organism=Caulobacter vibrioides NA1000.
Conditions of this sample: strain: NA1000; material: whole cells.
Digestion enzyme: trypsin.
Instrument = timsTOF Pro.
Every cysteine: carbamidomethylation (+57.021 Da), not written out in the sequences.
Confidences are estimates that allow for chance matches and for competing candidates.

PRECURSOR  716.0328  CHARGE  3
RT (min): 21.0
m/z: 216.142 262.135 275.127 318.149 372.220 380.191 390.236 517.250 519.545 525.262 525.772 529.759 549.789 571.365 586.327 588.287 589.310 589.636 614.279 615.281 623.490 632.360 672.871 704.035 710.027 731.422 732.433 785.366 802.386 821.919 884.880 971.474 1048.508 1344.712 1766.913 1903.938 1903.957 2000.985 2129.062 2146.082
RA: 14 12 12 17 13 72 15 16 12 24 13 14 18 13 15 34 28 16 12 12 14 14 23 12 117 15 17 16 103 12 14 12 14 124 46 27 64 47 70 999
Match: EIHHAVDPAKSDDVLEKDK (0.99)
Formula: C92H148N26O33
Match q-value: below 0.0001
Protein match: Integral membrane protein (CCNA_00352, A0A0H3C4C4)
Residues: 121-139
Species: Caulobacter vibrioides
Precursor neutral mass: 2145.077 Da
Residues whose order the peaks leave open: E1-I2, V6-D7, P8-K10, S11-D13, L15-E16, D18-K19
Marked peaks: 262.135: y2 +DK; 390.236: y3 +K; 632.360: y5 +LE; 731.422: y6 +V; 1048.508: y9 +SDD; 1344.712: y12 +PAK; 1766.913: y16; 589.636: y16+++; 1903.957: y17 +H; 380.191: b3 +EIH; 517.250: b4 +H; 588.287: b5 +A; 802.386: b7 +VD; 549.789: b10++ +PAK; 372.220: y3-H2O; 710.027: precursor-H2O+++; 2146.082: precursor; 614.279: int PAKSDD